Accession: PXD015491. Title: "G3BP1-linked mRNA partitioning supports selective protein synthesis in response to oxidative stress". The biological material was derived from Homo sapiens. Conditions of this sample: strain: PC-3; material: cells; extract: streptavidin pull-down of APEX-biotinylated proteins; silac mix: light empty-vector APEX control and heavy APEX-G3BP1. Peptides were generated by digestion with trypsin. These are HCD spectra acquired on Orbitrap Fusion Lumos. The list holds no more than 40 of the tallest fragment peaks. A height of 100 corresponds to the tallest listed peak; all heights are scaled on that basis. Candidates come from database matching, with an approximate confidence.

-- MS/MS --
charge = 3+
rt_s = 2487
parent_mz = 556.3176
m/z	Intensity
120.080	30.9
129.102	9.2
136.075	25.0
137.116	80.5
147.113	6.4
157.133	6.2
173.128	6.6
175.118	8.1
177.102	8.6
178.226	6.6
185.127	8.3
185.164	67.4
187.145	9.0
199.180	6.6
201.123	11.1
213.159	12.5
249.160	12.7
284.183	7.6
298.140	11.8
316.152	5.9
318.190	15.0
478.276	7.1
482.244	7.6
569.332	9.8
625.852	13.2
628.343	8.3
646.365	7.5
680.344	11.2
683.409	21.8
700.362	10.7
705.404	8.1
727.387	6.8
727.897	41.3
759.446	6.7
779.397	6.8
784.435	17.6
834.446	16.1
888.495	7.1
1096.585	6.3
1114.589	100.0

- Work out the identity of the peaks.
  - 318.190: y2 +YK(+8)
- 646.365: y5 +QTV
- 759.446: y6 +I
- 888.495: y7 +E
- 1114.589: y9 +PE
- 727.897: y12++ +GFK(+8)
- 784.435: y13++ +I
- 213.159: b2 +VI
- 625.852: b11++
- 137.116: y1-H2O
- 628.343: y5-H2O
- 1096.585: y9-H2O
- 185.164: a2
- 173.128: internal TV-CO
- 201.123: internal TV
- 284.183: internal FK(+8)
- 120.080: F immonium
- 136.075: Y immonium

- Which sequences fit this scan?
  VIGFK(+8)PEEIQTVYK(+8)
Posterior probability: 0.99

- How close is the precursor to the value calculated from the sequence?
  Compared with the calculated m/z (556.3177), the error amounts to -0.2 ppm.

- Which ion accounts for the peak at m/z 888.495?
  The ion y7 accounts for m/z 888.495: the last 7 residues (EIQTVYK), charge 1+.

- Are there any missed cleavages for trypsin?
  Missed sites: 0.